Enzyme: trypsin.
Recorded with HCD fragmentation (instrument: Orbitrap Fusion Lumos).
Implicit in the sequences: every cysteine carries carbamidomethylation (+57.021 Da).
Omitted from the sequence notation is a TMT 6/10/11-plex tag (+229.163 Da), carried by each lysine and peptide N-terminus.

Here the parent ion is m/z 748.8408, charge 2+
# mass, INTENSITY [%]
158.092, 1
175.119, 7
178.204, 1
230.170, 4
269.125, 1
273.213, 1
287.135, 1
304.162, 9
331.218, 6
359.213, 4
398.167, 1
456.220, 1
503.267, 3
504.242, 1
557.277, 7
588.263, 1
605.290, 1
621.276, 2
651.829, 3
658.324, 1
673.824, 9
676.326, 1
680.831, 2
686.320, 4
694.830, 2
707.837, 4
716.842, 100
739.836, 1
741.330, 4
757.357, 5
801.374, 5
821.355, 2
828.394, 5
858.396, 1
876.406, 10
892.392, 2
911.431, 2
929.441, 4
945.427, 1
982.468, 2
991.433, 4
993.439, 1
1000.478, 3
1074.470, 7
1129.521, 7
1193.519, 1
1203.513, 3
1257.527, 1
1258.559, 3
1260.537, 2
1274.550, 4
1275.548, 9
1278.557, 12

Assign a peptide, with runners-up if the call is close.
EM(ox)DEAATAEER (very high)

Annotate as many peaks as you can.
- y1-NH3, 158.09
- y1, 175.12
- cleaved tag, 230.17
- y2-NH3, 287.14
- y2, 304.16
- a1, 331.22
- b1, 359.21
- y4, 504.24
- b3-CH4SO, 557.28
- y5-NH3, 588.26
- y5, 605.29
- b3, 621.28
- y6, 676.33
- b4-CH4SO, 686.32
- parent-CH4SO++, 716.84
- parent-H2O++, 739.84
- b5-CH4SO, 757.36
- b5, 821.36
- b6-CH4SO, 828.39
- y8-H2O, 858.40
- y8, 876.41
- b6, 892.39
- b7-CH4SO, 929.44
- y9, 991.43
- b7, 993.44
- b8-CH4SO, 1000.48
- y10-CH4SO, 1074.47
- b9-CH4SO, 1129.52
- b9, 1193.52
- b10-CH4SO, 1258.56

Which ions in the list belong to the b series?
b1, b3, b5, b6, b7 and b9.